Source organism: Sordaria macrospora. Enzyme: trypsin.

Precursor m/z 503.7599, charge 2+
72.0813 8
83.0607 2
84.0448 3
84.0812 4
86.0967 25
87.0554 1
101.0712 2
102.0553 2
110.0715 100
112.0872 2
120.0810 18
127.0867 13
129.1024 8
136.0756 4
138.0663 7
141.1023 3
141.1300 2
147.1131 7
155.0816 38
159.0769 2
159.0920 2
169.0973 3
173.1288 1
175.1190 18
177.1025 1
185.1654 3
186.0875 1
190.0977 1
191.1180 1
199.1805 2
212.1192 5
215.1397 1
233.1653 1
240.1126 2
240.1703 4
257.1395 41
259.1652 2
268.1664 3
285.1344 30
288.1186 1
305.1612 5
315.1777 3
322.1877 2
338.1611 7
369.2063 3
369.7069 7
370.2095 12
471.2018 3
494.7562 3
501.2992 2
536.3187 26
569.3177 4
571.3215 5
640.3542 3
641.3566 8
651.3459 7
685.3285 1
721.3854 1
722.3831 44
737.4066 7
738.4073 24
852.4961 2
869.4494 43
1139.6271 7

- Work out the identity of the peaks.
  175.1190 y_1 +R | 322.1877 y_2 +F | 536.3187 y_4 +TL | 651.3459 y_5 +D | 722.3831 y_6 +A | 869.4494 y_7 +F | 285.1344 b_2 +HF | 471.2018 b_4 +AD | 685.3285 b_6 +TL | 305.1612 y_2-NH3 | 338.1611 b_3-H2O | 257.1395 a_2 | 494.7562 precursor-H2O 2+ | 215.1397 int(TL) | 288.1186 int(ADT) | 86.0967 imm(L/I) | 110.0715 imm(H) | 112.0872 imm(R-NH3) | 120.0810 imm(F)

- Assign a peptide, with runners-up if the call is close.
  HFADTLFR
Certainty: secure, 99%
Not ruled out: nothing close